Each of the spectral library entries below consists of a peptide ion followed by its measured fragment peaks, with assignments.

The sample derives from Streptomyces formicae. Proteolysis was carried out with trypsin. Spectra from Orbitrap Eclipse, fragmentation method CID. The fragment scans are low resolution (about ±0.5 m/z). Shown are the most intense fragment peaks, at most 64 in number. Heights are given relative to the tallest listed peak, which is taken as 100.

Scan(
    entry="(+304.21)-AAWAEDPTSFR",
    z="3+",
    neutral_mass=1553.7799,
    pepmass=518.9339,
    peaks=[(201.0, 8), (245.1, 11), (281.1, 54), (294.1, 11), (295.1, 7), (304.2, 54, "y_5++ or y_2-H2O+"), (304.7, 13), (316.1, 23), (317.1, 19), (322.2, 7, "y_2+"), (330.2, 5), (338.8, 4), (352.6, 69), (353.1, 19), (361.7, 24, "y_6++"), (362.2, 5), (376.2, 4, "b_1+"), (409.2, 9, "y_3+"), (415.0, 7), (417.2, 93, "b_5++"), (417.8, 23), (426.2, 25, "y_7++"), (426.7, 5), (445.2, 11), (447.3, 20, "b_2+"), (452.7, 8), (458.2, 5), (461.9, 26, "y_8++"), (465.8, 4, "b_6-H2O++"), (469.3, 7), (474.7, 47, "b_6++"), (475.3, 12), (484.1, 6), (487.8, 5), (492.9, 5), (501.3, 7), (502.2, 9), (503.1, 47), (504.9, 9), (507.0, 9), (509.9, 10), (510.3, 15, "y_4+"), (511.0, 5), (513.0, 4), (554.7, 5, "y_9++"), (573.4, 4), (575.3, 10), (589.2, 8), (590.4, 4), (607.4, 100, "y_5+"), (608.3, 30, "y_5+ M+1"), (633.4, 70, "b_3+"), (634.4, 10, "b_3+ M+1"), (704.4, 63, "b_4+"), (705.3, 21, "b_4+ M+1"), (722.3, 66, "y_6+"), (723.3, 14, "y_6+ M+1"), (833.5, 20, "b_5+"), (834.3, 7), (851.4, 34, "y_7+"), (852.4, 9, "y_7+ M+1"), (922.4, 4, "y_8+"), (948.5, 29, "b_6+"), (949.4, 7, "b_6+ M+1")]
)
Assignment confidence: 99%